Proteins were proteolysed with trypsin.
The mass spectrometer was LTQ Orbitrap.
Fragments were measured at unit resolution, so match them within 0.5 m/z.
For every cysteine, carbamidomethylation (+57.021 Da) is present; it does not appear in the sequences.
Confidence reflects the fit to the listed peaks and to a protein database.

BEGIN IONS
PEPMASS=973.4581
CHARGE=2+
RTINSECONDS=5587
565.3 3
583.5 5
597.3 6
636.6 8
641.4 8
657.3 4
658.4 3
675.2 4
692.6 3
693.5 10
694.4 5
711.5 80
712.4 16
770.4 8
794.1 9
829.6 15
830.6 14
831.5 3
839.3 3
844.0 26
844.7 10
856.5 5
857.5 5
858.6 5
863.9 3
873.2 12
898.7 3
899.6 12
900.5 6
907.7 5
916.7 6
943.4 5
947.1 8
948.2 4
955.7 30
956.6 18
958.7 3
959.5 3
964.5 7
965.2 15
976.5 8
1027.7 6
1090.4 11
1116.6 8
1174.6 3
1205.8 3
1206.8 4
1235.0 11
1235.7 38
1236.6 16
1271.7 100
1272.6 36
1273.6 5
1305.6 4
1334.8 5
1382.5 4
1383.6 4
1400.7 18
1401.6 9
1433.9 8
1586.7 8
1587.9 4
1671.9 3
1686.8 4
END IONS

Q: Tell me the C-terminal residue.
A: Arginine [R].

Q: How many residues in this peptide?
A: Residues: 16.

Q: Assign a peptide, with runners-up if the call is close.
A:
* NSSAWEPFKEEFFTAR: 99%

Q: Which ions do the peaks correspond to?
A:
mz,ion
641.4,y5
770.4,y6
899.6,y7
1027.7,y8
1174.6,y9
1271.7,y10
636.6,y10²⁺
1400.7,y11
1586.7,y12
794.1,y12²⁺
829.6,y13²⁺
873.2,y14²⁺
675.2,b6
1305.6,b11
657.3,b6-H2O
964.5,precursor-H2O²⁺
900.5,y7 M+1
1272.6,y10 M+1
1401.6,y11 M+1
1587.9,y12 M+1

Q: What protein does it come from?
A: Mitochondrial inner membrane i-AAA protease supercomplex subunit MGR3 (MGR3, Q04472), residues 294 to 309.

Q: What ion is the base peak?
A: The ion at m/z 1271.7 is y10, corresponding to the last 10 residues (PFKEEFFTAR), charge 1+.

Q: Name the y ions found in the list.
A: y5, y6, y7, y8, y9, y10, y11, y12, y13 and y14.

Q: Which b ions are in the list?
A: b6 and b11.